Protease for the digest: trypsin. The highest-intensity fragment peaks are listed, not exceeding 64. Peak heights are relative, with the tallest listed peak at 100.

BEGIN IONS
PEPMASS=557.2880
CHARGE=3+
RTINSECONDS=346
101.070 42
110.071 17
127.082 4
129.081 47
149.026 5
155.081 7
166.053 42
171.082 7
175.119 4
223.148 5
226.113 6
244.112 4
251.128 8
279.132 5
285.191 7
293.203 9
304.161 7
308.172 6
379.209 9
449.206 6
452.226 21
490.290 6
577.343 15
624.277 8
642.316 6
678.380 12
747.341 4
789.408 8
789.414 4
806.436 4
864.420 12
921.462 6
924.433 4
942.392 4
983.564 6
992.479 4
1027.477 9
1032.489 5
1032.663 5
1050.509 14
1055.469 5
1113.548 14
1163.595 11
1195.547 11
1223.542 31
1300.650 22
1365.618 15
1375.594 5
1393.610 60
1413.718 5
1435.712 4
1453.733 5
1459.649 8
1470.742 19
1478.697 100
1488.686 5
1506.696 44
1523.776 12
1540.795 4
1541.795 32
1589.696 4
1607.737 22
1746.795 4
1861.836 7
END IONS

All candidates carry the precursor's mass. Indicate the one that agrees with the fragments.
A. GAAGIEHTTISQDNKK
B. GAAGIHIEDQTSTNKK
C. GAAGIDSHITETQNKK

Answer: B

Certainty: 99%
Assigned peaks:
1506.696 → b15-NH3
101.070 → a2
1541.795 → y14
1300.650 → y11
452.226 → y8-H2O++
1470.742 → y13
110.071 → imm(H)
1050.509 → y9
678.380 → y6
864.420 → b9
1523.776 → y14-H2O
1163.595 → y10
379.209 → AGIH internal
789.408 → y7-NH3
308.172 → GIH internal
490.290 → y4
642.316 → y11-NH3++
921.462 → y8
1453.733 → y13-NH3
1032.489 → y9-H2O
1413.718 → y12
806.436 → y7
992.479 → b10